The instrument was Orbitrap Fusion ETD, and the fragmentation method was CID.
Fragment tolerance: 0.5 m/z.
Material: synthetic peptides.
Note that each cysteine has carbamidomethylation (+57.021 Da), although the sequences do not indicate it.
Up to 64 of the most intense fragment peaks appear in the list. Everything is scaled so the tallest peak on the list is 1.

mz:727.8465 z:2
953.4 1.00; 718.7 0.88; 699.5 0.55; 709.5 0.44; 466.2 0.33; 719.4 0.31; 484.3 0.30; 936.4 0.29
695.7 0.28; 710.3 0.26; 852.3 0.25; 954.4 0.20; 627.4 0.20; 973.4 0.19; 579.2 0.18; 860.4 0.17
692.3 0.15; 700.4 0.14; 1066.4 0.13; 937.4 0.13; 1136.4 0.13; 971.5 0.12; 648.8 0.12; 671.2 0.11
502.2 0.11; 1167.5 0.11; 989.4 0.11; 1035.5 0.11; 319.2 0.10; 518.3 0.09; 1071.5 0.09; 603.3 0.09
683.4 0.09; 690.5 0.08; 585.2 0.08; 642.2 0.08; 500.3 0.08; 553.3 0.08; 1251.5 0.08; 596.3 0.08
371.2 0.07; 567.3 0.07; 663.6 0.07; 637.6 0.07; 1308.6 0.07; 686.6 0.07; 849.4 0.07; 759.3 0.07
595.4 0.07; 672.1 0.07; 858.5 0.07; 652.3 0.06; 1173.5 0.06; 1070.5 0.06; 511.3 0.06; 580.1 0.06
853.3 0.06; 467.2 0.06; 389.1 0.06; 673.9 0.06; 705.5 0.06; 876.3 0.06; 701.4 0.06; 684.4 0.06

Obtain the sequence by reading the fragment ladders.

Precursor record: m/z 727.8465 | charge 2+ | neutral mass 1453.678 Da.

y-ion series, C-terminus onward, starting at 19.018 (water plus a proton):
y ion 319.2: +300.2 = tentatively H + Y, or N + W, order unknown
y ion 466.2: +147.0 = a mass that would fit F, or M(+15.99)
y ion 579.2: +113.0 = L/I
y ion 692.3: +113.1 = L/I
y ion 852.3: +160.0 = C(+57.02)
y ion 953.4: +101.1 = T
y ion 1066.4: +113.0 = L/I
y ion 1167.5: +101.1 = T
MH+ - last y ion: 287.2 = tentatively M + R, or T + W, order unknown

b ions, from the N-terminus, starting at a proton (1.007):
b ion 389.1: +388.1 = a gap of unknown composition
b ion 502.2: +113.1 = L/I
b ion 603.3: +101.1 = T
b ion 876.3: +273.0 = tentatively C(+57.02) + L/I, or S + W, order unknown
b ion 989.4: +113.1 = L/I
b ion 1136.4: +147.0 = a mass that would fit F, or M(+15.99)
b ion 1251.5: +115.1 = D
b ion 1308.6: +57.1 = G
Final b -> MH+ less water: 128.1 = K/Q

Reading, N- to C-terminus: <gap 287.2>TLTCLL<gap 147.0>DG(K/Q) (unresolved stretches are given as masses). L = Leu or Ile.

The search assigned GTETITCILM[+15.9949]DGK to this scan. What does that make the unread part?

The gap of 287.2 is GTE, calculated 287.112.
The gap of 147.0 is M[+15.9949], calculated 147.035.
Total: 1453.679 Da calculated, 1453.678 Da from the precursor.

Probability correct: 0.99
Explained peaks:
| m/z | ion |
|---|---|
| 953.4 | y8 |
| 718.7 | prec-H2O++ |
| 699.5 | y12++ |
| 466.2 | y4 |
| 484.3 | b5-H2O |
| 936.4 | y8-NH3 |
| 852.3 | y7 |
| 954.4 | y8 isotope |
| 579.2 | y5 |
| 692.3 | y6 |
| 1066.4 | y9 |
| 937.4 | y8-NH3 isotope |
| 1136.4 | b10 |
| 971.5 | b9-H2O |
| 648.8 | y11++ |
| 502.2 | b5 |
| 1167.5 | y10 |
| 989.4 | b9 |
| 319.2 | y3 |
| 603.3 | b6 |
| 690.5 | y12-H2O++ |
| 585.2 | b6-H2O |
| 1251.5 | b11 |
| 371.2 | b4-H2O |
| 1308.6 | b12 |
| 858.5 | b8-H2O |
| 580.1 | y5 isotope |
| 853.3 | y7 isotope |
| 467.2 | y4 isotope |
| 389.1 | b4 |
| 876.3 | b8 |